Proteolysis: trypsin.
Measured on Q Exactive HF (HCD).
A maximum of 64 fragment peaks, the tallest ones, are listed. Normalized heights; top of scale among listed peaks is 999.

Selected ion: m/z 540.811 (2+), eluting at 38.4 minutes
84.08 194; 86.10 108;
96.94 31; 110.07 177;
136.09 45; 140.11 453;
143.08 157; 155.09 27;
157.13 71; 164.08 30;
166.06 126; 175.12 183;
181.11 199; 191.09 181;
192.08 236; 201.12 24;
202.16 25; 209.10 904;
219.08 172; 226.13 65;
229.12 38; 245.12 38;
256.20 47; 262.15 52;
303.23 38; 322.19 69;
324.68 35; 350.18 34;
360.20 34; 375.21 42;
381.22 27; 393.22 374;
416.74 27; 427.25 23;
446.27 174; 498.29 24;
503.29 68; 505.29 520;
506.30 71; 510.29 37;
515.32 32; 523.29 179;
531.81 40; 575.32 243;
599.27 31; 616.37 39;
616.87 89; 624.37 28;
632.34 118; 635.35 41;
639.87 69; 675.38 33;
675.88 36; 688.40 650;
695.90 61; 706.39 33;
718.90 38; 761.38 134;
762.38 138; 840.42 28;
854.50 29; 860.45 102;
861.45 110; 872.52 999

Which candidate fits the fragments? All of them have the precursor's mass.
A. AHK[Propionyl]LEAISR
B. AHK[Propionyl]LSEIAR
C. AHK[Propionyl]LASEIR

Option A, AHK[Propionyl]LEAISR. Match counts for b and y ions: 12 for A, 8 for B and 8 for C.

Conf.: fairly confident, 90%
Peaks accounted for:
86.10,immonium L/I
110.07,immonium H
175.12,y1
181.11,a2
201.12,internal IS
209.10,b2
245.12,y2-NH3
262.15,y2
322.19,internal HK[Propionyl]
375.21,b3-H2O
393.22,b3
427.25,internal K[Propionyl]LE
446.27,y4
498.29,internal K[Propionyl]LEA
505.29,y8 2+
506.30,b4
531.81,p-H2O 2+
575.32,y5
635.35,b5
688.40,y6
706.39,b6
854.50,y7-H2O
872.52,y7